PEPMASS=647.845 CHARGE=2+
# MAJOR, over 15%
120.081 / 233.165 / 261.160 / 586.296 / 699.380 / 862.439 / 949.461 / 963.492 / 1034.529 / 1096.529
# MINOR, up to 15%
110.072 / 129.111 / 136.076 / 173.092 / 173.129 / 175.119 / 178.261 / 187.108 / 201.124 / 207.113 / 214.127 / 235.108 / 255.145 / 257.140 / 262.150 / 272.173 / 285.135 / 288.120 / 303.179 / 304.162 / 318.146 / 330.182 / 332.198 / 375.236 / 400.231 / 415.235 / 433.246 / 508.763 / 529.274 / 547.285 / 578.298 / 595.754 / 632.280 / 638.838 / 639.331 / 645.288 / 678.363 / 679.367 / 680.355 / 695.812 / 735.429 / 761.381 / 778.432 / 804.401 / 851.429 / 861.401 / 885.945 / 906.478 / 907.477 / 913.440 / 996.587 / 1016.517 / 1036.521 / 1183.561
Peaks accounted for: 175.119 is y1, 272.173 is y2, 400.231 is y4, 529.274 is y5, 586.296 is y6, 699.380 is y7, 862.439 is y8, 963.492 is y9, 1034.529 is y10, 261.160 is b2, 332.198 is b3, 433.246 is b4, 255.145 is y2-NH3, 285.135 is y6-NH3 2+, 1016.517 is y10-H2O, 508.763 is y10-H2O 2+, 415.235 is b4-H2O, 578.298 is b5-H2O, 233.165 is a2, 638.838 is precursor-H2O 2+, 639.331 is precursor-NH3 2+, 173.092 is int. AT, 120.081 is F immonium, 136.076 is Y immonium
Suggested sequence: FIATYIGEGAPR (99%)
Mods: none
Monoisotopic mass: 1293.6717 Da
Intensity explained: 66%
Bond coverage: 9 of 11
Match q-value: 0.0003
Source protein: Multidrug efflux transporter protein (RHE_CH03687, Q2K3Z4)
Taxon: Rhizobium etli
Neutral mass: 1293.675 Da
Residues the ladder does not order: F1-I2, G9-A10
Probable second peptide in the scan: LSFSTDVGESVR, charge 2, m/z 648.82; its peaks: 201.124 is b2, 547.285 is y5, 761.381 is y7, 949.461 is y9, 1096.529 is y10, 1183.561 is y11

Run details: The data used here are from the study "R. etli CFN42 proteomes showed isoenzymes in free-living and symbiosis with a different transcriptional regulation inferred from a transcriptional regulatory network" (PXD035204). The analysed material came from Rhizobium etli CFN 42. Comparative proteomics of Rhizobium etli CFN42 grown free-living for 6 h in ammonium-succinate minimal medium versus bacteroids isolated from Phaseolus vulgaris nodules at 18 days post-inoculation. Protein profiles were used to identify condition-specific isoenzymes and to infer transcriptional regulatory networks for each state. Recorded for this sample: strain: CFN42; material: free-living cells; setting: free-living culture; time: 6 h growth; medium: minimal medium with ammonium chloride and succinate. Digested with trypsin. Note that the data were acquired on LTQ with HCD fragmentation.